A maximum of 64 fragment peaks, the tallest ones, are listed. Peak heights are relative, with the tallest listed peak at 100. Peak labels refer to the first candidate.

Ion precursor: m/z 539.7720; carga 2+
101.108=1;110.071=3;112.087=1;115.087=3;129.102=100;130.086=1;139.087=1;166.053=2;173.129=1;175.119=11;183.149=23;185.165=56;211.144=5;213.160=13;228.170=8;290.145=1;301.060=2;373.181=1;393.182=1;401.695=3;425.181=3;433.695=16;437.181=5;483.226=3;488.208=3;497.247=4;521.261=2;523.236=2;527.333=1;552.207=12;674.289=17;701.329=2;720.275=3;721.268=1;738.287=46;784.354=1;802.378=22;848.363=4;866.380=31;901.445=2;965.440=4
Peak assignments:
a2 185.165
y5 738.287
y6 866.380
y6-CH4SO 802.378
y5-CH4SO 674.289
y6^2 433.695
b2 213.160
y4 552.207
int. VK 228.170
y3 437.181
y6-H2O 848.363
y6-NH3^2 425.181
y5-H2O 720.275
y4-CH4SO 488.208
y7^2 483.226
y6-CH4SO^2 401.695
y1 166.053
immonium R-NH3 112.087
b4 527.333
y3-CH4SO 373.181
immonium K 101.108
Best match: IVKWDRDM(ox)
Confidence in the match: very high, 99%
Chemical formula: C47H75N13O14S | Calculated mass: 1077.5277 Da | Error: +1.6 ppm | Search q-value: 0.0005 | Protein: Beta-2-microglobulin (B2M, P61769) | Protein's organism: Homo sapiens | Precursor neutral mass: 1077.529 Da

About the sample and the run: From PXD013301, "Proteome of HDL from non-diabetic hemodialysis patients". The analysed material came from Homo sapiens. Recorded for this sample: material: HDL from plasma; clinical group: healthy control (potential kidney donor). Cleavage enzyme: trypsin. Data were collected on Q Exactive.